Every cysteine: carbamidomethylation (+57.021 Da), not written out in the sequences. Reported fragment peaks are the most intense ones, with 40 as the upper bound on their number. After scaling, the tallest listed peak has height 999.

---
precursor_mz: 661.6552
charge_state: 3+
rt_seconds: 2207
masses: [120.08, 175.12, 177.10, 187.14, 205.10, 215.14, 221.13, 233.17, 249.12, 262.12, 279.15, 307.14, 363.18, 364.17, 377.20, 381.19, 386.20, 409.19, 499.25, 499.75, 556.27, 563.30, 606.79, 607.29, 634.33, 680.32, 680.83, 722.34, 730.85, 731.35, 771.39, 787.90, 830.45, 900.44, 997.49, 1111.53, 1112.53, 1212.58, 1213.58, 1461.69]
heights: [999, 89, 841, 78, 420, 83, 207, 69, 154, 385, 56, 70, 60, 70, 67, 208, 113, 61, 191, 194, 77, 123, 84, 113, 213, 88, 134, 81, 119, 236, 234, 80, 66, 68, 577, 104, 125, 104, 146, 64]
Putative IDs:
- GFGFITFTNPEHASVAMR with an M+1 precursor (doubtful, 35%)
- GFGFITFTN[+0.9840]PEHASVAMR (doubtful, 10%)
Deamidation and a 13C precursor both add about 1 Da.
Precursor neutral mass: 1981.944 Da (M+1 peak)
Peaks accounted for for the leading candidate:
120.08,imm(F)
175.12,y1
177.10,a2
187.14,int IT-CO
205.10,b2
215.14,int IT
221.13,int TF-CO
249.12,int TF
262.12,b3
377.20,y3
381.19,a4
386.20,y7++
409.19,b4
499.25,y9++
499.75,y9++ M+1
556.27,y10++
563.30,y5
606.79,y11++
607.29,y11++ M+1
634.33,y6
680.32,y12++
680.83,y12++ M+1
722.34,y13-NH3++
730.85,y13++
731.35,y13++ M+1
771.39,y7
900.44,y8
997.49,y9
1111.53,y10
1112.53,y10 M+1
1212.58,y11
1213.58,y11 M+1

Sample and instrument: Sample source (organism): Homo sapiens. Recorded for this sample: strain: A431; treatment: BH3-mimetic cocktail (ABT-737 plus S63845); dose: 2.5 µM ABT-737, 0.5 µM S63845. Enzyme used for proteolysis: trypsin. Instrument used: Orbitrap Eclipse. Fragmentation used: HCD.